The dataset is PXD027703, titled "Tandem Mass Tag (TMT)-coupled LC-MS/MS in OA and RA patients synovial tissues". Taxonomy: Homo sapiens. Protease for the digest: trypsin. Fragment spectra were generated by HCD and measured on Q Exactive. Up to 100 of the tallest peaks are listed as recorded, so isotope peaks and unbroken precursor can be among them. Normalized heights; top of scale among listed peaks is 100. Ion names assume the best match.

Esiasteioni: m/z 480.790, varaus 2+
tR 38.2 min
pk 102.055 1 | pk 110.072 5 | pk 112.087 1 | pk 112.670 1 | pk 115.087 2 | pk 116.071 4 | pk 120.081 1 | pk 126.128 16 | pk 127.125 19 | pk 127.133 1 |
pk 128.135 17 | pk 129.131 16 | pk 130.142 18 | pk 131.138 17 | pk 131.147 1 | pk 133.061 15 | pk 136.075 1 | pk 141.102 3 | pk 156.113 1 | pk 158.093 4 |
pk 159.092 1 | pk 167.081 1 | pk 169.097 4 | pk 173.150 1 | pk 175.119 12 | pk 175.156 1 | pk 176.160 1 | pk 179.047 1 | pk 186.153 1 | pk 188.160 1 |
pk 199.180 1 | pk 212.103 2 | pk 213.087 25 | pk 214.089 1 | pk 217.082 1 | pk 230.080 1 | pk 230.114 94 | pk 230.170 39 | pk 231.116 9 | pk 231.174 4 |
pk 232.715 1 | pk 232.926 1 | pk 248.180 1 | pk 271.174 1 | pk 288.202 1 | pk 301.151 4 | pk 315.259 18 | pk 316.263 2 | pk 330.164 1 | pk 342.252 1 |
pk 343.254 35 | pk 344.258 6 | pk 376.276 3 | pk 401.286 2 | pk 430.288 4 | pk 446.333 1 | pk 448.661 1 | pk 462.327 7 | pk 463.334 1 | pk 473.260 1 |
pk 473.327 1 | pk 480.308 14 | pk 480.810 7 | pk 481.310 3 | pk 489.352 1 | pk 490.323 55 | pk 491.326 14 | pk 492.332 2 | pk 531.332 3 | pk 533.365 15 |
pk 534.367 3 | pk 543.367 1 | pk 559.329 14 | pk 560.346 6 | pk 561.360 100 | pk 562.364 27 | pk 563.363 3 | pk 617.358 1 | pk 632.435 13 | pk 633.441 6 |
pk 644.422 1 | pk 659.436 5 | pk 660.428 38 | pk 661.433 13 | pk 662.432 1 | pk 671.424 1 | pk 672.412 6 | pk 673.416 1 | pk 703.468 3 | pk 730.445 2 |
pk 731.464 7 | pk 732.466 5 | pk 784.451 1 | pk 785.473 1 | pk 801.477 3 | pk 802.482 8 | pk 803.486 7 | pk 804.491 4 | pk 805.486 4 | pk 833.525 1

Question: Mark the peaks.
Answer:
immonium F	120.08
reporter	126.13
reporter	127.13
reporter	127.13
reporter	128.14
reporter	129.13
reporter	130.14
reporter	131.14
reporter	131.15
y1	133.06
internal AP-CO	141.10
internal AP	169.10
y2-H2O	212.10
y2-NH3	213.09
y2-NH3 isotope	214.09
y2	230.11
whole tag	230.17
y2 isotope	231.12
whole tag isotope	231.17
y3	301.15
a1	315.26
a1 isotope	316.26
b1	343.25
b1 isotope	344.26
a2	462.33
a2 isotope	463.33
b2	490.32
b2 isotope	491.33
b2 2nd isotope	492.33
a3	533.37
a3 isotope	534.37
b3	561.36
b3 isotope	562.36
b3 2nd isotope	563.36
a4	632.44
a4 isotope	633.44
b4	660.43
b4 isotope	661.43
b4 2nd isotope	662.43
a5	703.47
b5	731.46
b5 isotope	732.47

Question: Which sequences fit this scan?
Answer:
1. [+229.1629]-LFAVAPN	98%